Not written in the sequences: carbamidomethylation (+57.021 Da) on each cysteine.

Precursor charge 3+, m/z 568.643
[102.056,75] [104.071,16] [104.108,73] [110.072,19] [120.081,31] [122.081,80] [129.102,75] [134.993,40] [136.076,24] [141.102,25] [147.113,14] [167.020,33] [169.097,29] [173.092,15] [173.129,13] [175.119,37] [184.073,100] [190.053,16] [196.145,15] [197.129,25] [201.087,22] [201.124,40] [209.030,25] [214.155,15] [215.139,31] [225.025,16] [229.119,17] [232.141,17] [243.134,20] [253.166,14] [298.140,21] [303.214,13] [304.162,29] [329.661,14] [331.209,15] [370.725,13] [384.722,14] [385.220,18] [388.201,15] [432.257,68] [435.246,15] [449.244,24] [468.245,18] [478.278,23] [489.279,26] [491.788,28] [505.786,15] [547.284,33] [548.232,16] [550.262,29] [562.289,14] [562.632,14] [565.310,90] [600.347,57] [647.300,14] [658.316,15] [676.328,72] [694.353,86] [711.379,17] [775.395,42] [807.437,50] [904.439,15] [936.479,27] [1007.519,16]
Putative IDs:
  IRDSKPAELESFVGR	99%
Elemental formula: C74H122N22O24; Theoretical neutral mass: 1702.9002 Da; Intensity explained: 33%; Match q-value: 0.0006
Peak identities: imm(E) = 102.056, imm(F) = 120.081, y1 = 175.119, y2 = 232.141, b2-NH3 = 253.166, int PAE = 298.140, y3 = 331.209, b7^2 = 384.722, b3 = 385.220, b8^2 = 449.244, y4 = 478.278, b9^2 = 505.786, precursor-H2O^3 = 562.632, y5 = 565.310, b5 = 600.347, y6 = 694.353, y7 = 807.437, y8 = 936.479, y9 = 1007.519

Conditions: The sample was obtained from Macrostomum lignano. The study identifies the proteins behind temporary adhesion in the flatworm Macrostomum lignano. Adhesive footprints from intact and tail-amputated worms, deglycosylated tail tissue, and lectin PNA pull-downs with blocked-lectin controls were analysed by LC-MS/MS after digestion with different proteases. Digestion enzyme: trypsin. These are HCD spectra acquired on Q Exactive.